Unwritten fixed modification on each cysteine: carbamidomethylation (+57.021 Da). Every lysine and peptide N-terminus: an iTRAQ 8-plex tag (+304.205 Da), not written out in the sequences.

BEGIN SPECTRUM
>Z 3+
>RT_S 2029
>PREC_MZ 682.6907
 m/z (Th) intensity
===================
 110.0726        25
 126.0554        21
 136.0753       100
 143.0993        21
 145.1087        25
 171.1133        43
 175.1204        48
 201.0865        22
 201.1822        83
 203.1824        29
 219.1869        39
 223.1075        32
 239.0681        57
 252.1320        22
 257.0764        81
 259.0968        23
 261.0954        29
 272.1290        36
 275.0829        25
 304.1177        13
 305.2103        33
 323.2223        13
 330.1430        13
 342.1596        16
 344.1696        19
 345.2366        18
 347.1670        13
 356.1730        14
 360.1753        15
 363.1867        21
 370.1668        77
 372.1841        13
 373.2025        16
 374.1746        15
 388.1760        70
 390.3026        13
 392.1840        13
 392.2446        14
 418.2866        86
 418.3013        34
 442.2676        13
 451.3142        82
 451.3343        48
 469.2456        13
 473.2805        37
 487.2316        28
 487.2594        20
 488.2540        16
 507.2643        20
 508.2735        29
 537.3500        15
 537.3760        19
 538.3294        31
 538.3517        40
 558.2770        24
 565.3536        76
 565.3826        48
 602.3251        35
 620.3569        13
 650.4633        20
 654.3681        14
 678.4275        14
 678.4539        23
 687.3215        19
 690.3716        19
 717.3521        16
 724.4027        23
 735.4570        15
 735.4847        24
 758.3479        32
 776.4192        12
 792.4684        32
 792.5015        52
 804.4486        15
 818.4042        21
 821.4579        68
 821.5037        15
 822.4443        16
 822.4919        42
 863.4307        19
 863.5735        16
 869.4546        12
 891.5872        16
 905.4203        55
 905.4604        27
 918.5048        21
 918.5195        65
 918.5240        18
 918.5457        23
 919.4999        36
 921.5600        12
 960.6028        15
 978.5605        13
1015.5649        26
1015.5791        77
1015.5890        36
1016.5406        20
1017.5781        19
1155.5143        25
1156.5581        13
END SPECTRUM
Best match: LFIGGVSYSTDEQGLR
Reliability: 99%
Mods: only the fixed ones
Monoisotopic mass: 2045.0736 Da
Matched intensity: 18%
Backbone bonds with an ion: 11 of 15
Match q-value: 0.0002
Neutral mass: 2045.050 Da
Residues whose order the peaks leave open: F2-I3, S7-Y8, Q13-L15
Explained peaks:
- Imm-Y, 136.08
- y_1, 175.12
- cleaved tag, 305.21
- a_1, 390.30
- b_1, 418.30
- y_4, 473.28
- a_2, 537.38
- y_5, 602.33
- a_3, 650.46
- b_3, 678.45
- y_6, 717.35
- b_4, 735.46
- b_5, 792.50
- y_7, 818.40
- y_8, 905.42
- y_10, 1155.51

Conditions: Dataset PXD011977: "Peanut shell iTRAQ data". The material is from Arachis hypogaea. The sample: run type: fraction series; material: shell; extract: high-pH reversed-phase peptide fraction; itraq channels: mixed treatment conditions. Protease for the digest: trypsin. Recorded on TripleTOF 5600.